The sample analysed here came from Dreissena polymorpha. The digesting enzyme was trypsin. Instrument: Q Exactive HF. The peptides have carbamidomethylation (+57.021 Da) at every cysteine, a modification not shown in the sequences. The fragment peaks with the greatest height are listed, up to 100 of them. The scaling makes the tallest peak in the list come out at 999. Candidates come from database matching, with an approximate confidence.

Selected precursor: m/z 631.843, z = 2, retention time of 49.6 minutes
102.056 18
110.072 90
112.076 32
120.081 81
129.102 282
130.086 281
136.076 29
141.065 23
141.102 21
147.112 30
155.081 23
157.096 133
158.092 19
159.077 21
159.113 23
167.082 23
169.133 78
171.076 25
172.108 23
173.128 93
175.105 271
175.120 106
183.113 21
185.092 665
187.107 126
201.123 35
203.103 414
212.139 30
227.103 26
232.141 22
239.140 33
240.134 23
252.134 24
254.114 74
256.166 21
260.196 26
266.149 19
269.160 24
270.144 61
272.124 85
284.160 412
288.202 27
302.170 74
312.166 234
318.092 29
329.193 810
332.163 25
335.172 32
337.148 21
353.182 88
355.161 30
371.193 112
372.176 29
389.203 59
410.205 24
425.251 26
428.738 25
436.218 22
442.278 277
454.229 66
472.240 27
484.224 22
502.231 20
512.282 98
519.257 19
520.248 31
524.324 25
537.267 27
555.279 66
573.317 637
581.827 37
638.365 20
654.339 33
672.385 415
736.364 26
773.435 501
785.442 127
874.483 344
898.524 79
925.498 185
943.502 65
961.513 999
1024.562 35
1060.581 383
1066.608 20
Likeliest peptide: TTVSTTVMIPGR
How sure: secure, 99%
Other candidates: -
Mods: none | Molecular formula: C53H95N15O18S | Theoretical neutral mass: 1261.6700 Da | Matched intensity: 72% | Backbone bonds with an ion: 10 of 11 | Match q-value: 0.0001 | Protein: Uncharacterized protein (DPMN_066041, A0A9D4BUP2) | Residues: 142-153
Annotated peaks:
- 155.081: PG internal
- 158.092: y1-NH3
- 159.113: VS-CO internal
- 173.128: TV-CO internal
- 175.105: a2
- 175.120: y1
- 183.113: TV-H2O internal
- 185.092: b2-H2O
- 187.107: VS internal
- 201.123: TV internal
- 203.103: b2
- 232.141: y2
- 284.160: b3-H2O
- 302.170: b3
- 312.166: y3-NH3
- 329.193: y3
- 332.163: TVM internal
- 371.193: b4-H2O
- 389.203: b4
- 425.251: y4-NH3
- 428.738: y8-H2O 2+
- 442.278: y4
- 472.240: b5-H2O
- 573.317: y5
- 672.385: y6
- 773.435: y7
- 874.483: y8
- 943.502: y9-H2O
- 961.513: y9
- 1060.581: y10